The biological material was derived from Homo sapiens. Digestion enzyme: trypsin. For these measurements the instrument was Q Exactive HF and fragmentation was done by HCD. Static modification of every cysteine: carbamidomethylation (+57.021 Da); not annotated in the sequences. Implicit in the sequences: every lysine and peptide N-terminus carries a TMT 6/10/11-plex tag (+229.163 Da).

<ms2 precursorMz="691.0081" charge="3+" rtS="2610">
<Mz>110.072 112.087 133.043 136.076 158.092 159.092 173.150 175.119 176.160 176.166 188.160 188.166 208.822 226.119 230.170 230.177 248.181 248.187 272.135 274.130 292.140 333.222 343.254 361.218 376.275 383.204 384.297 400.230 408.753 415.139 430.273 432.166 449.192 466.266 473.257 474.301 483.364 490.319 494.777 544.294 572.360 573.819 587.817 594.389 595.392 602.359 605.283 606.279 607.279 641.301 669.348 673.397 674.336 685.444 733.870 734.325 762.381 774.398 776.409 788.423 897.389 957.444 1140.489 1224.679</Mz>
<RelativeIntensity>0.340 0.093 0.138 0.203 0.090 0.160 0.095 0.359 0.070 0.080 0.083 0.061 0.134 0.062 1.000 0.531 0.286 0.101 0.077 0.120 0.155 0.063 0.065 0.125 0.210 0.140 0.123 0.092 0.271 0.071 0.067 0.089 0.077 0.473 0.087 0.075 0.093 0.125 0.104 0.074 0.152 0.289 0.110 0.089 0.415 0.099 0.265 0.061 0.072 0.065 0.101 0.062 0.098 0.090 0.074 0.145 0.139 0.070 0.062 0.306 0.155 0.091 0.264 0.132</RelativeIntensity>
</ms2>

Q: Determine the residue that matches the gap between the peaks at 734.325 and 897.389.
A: Here the gap is 163.064, a match for tyrosine (Y) with its residue mass of 163.063.

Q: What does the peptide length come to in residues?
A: 13 amino acid residues.

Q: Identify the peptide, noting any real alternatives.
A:
1. KNDDGWYEGVCNR, 0.99

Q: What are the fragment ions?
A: 175.119 -> y1, 449.192 -> y3, 605.283 -> y5, 734.325 -> y6, 897.389 -> y7, 1140.489 -> y9, 408.753 -> b3²⁺, 466.266 -> b4²⁺, 494.777 -> b5²⁺, 587.817 -> b6²⁺, 669.348 -> b7²⁺, 733.870 -> b8²⁺, 762.381 -> b9²⁺, 158.092 -> y1-NH3, 272.135 -> y2-NH3, 432.166 -> y3-NH3, 112.087 -> imm R-NH3, 133.043 -> imm C(cam), 136.076 -> imm Y, 159.092 -> imm W, 230.170 -> whole tag